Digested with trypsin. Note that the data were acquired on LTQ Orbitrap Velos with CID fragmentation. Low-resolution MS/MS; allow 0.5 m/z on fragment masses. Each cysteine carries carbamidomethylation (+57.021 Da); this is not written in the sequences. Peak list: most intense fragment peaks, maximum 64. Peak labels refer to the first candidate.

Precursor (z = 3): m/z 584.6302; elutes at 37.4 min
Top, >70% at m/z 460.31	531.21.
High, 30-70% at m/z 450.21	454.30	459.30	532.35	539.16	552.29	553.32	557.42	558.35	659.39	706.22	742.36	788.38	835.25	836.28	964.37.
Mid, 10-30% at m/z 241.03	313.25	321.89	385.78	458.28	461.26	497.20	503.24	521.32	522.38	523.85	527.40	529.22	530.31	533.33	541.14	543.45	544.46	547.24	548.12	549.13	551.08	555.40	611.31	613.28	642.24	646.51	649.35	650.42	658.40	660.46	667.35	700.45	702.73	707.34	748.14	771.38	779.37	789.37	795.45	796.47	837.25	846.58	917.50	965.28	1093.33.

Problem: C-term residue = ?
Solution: Arginine, i.e. R.

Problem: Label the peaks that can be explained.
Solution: 313.25 = y2, 460.31 = y3, 531.21 = y4, 659.39 = y5, 788.38 = y6, 917.50 = y7, 459.30 = y7(2+), 523.85 = y8(2+), 795.45 = y13(2+), 706.22 = b6, 835.25 = b7, 964.37 = b8, 1093.33 = b9, 611.31 = b10(2+), 771.38 = y6-NH3, 547.24 = b9(2+) or a5, 461.26 = y3+i, 532.35 = y4+i, 660.46 = y5+i, 707.34 = b6+i, 789.37 = y6+i, 836.28 = b7+i, 965.28 = b8+i

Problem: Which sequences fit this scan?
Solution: R(+6)PAEDMEEEQAFK(+4)R(+6)
Probability: 0.99
Alternatives: none found

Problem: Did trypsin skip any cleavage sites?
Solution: No missed cleavages.